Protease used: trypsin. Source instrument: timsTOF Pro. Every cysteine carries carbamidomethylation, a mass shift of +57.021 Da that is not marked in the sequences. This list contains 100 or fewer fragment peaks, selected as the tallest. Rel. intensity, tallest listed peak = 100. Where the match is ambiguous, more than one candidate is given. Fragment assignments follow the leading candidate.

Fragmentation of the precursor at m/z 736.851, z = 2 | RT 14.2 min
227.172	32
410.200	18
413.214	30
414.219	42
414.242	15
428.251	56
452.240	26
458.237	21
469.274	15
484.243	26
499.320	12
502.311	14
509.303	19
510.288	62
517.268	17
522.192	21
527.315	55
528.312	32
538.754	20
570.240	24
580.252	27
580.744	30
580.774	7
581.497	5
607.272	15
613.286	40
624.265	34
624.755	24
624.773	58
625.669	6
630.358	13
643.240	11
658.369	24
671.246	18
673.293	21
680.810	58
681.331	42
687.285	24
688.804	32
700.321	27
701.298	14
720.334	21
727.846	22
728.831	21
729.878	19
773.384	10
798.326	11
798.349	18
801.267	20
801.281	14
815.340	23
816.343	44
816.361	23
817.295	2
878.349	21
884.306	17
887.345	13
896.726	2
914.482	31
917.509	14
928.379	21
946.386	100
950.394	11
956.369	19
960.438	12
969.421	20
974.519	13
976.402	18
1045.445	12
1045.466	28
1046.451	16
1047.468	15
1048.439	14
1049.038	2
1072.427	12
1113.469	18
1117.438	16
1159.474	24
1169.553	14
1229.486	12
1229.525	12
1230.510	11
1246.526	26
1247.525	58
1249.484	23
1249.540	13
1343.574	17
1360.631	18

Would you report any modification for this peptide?
No, none to report.

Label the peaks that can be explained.
y3+ +HEK 413.214
y4+ +A 484.243
y5+ +E 613.286
y6+ +S 700.321
y7+ +D 815.340
y8+ +M 946.386
y9+ +V 1045.466
y10+ +N 1159.474
y10++ 580.252
y11+ +S 1246.526
b2+ +IL 227.172
b4+ +SN 428.251
b5+ +V 527.315
b6+ +M 658.369
b7+ +D 773.384
y7-NH3+ 798.326
y8-H2O+ 928.379
y11-NH3+ 1229.525
b5-H2O+ 509.303
b5-NH3+ 510.288
a5+ 499.320
a6+ 630.358
p-H2O++ 727.846

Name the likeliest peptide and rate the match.
ILSNVMDSEAHEK (high)

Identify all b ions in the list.
b2, b4, b5, b6 and b7.

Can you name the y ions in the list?
y3, y4, y5, y6, y7, y8, y9, y10 and y11.

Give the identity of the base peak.
The annotation at m/z 946.386 is y8+, which stands for the last 8 residues (MDSEAHEK), charge 1+.

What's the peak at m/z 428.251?
The peak at m/z 428.251 is assigned to b4+, which represents the first 4 residues (ILSN), charge 1+.